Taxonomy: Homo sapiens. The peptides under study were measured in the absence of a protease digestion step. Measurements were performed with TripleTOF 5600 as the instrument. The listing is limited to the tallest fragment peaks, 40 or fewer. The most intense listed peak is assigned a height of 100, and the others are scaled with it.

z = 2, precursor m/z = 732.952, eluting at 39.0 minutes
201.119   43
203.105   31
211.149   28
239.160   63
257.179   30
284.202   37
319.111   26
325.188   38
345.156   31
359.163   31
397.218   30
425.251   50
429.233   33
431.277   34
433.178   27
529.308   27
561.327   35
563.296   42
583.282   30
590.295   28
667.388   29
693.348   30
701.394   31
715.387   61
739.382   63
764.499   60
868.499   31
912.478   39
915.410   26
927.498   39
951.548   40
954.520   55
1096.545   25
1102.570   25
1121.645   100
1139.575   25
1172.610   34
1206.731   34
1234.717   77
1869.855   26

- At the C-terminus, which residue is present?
  It is leucine or isoleucine (L/I).

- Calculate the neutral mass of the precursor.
  It is 1463.889 Da, since (m/z − 1.00728) × 2 gives that value.

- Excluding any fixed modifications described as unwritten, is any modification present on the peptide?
  No modifications to list.

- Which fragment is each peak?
  284.202 b_3, 431.277 b_9²⁺, 561.327 b_11²⁺, 667.388 b_13²⁺, 701.394 y_6, 764.499 b_8, 954.520 y_9, 1121.645 b_11, 1206.731 a_12, 1234.717 b_12

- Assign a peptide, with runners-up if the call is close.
  VAIVKPGVPMEIVL - firm, 99%

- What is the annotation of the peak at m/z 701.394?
  The peak at m/z 701.394 belongs to y_6, i.e. the last 6 residues (PMEIVL), charge 1+.

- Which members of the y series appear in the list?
  y6 and y9.

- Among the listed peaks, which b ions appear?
  b3, b8, b9, b11, b12 and b13.

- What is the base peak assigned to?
  m/z 1121.645 represents b_11, namely the first 11 residues (VAIVKPGVPME), charge 1+.